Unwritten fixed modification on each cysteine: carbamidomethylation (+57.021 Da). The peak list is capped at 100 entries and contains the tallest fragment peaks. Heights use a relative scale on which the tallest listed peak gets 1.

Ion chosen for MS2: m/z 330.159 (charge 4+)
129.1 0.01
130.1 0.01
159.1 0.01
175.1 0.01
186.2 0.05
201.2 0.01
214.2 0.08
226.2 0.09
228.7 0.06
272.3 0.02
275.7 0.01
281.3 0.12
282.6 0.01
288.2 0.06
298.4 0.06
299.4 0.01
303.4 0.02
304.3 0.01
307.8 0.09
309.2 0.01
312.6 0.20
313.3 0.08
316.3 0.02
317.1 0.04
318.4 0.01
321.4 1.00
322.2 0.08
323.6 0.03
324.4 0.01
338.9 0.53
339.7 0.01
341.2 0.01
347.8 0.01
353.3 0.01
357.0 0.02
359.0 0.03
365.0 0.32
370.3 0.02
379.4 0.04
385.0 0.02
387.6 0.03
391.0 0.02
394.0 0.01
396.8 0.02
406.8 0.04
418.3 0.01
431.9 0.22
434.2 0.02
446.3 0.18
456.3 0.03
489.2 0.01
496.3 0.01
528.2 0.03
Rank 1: KPDDWDEREK - 90%
PTMs: none | Elemental formula: C56H84N16O21 | Monoisotopic mass: 1316.5997 Da | Intensity explained: 69% | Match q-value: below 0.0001 | Observed mass: 1316.607 Da | Order taken from the database: K1-P2, E7-K10
Marked peaks: 281.3 y4 2+, 338.9 y5 2+, 431.9 y6 2+, 365.0 y8 3+, 226.2 b2, 456.3 b4, 228.7 b4 2+, 321.4 b5 2+, 379.4 b6 2+, 312.6 b5-H2O 2+, 313.3 a3 or b5-NH3 2+

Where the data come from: The biological source of the sample is Magallana gigas. Sample details: material: gill mitochondria; extract: phosphoprotein-enriched mitochondrial proteins. Digest: trypsin. Fragment ions were generated by CID. Low-resolution MS/MS; allow 0.5 m/z on fragment masses.